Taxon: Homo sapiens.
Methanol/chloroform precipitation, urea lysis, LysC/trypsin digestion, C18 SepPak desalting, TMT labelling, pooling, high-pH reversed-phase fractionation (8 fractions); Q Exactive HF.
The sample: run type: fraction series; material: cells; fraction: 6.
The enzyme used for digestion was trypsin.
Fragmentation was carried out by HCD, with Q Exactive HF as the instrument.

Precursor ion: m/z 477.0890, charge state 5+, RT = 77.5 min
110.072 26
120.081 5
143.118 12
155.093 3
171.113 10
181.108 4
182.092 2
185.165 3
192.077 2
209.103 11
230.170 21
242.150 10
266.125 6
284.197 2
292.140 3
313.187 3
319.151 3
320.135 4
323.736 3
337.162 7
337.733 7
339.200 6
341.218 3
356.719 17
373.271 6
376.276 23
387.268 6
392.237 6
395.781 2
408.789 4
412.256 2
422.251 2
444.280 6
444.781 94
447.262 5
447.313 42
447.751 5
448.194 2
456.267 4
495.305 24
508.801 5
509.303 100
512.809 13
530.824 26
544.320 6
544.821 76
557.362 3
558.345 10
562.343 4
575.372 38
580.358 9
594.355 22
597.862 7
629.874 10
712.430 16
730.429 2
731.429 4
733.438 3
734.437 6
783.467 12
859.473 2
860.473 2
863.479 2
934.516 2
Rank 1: [TMT6plex]-SK[TMT6plex]VDEAVAVLQAHQAK[TMT6plex], probability 99%
Chemical formula: C97[13C]12H184N25[15N]3O30
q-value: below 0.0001
Precursor neutral mass: 2380.409 Da
Residues whose order the peaks leave open: S1-K2
Peak assignments:
110.072 26 imm. H
120.081 5 unassigned
143.118 12 internal-AV-CO
155.093 3 unassigned
171.113 10 internal-AV
181.108 4 internal-AH-CO
182.092 2 unassigned
185.165 3 unassigned
192.077 2 unassigned
209.103 11 internal-AH
230.170 21 intact tag
242.150 10 internal-LQ
266.125 6 internal-HQ
284.197 2 internal-AVL
292.140 3 unassigned
313.187 3 internal-LQA
319.151 3 unassigned
320.135 4 unassigned
323.736 3 unassigned
337.162 7 internal-QAH
337.733 7 b2 2+
339.200 6 unassigned
341.218 3 internal-VLQ
356.719 17 y4 2+
373.271 6 unassigned
376.276 23 y1
387.268 6 b3 2+
392.237 6 y5 2+
395.781 2 unassigned
408.789 4 unassigned
412.256 2 internal-AVLQ
422.251 2 unassigned
444.280 6 unassigned
444.781 94 b4 2+
447.262 5 unassigned
447.313 42 y2
447.751 5 y6-NH3 2+
448.194 2 unassigned
456.267 4 y6 2+
495.305 24 unassigned
508.801 5 unassigned
509.303 100 b5 2+
512.809 13 y7 2+
530.824 26 unassigned
544.320 6 unassigned
544.821 76 b6 2+
557.362 3 y3-H2O
558.345 10 y3-NH3
562.343 4 y8 2+
575.372 38 y3
580.358 9 unassigned
594.355 22 b7 2+
597.862 7 y9 2+
629.874 10 b8 2+
712.430 16 y4
730.429 2 unassigned
731.429 4 unassigned
733.438 3 unassigned
734.437 6 unassigned
783.467 12 y5
859.473 2 unassigned
860.473 2 unassigned
863.479 2 unassigned
934.516 2 unassigned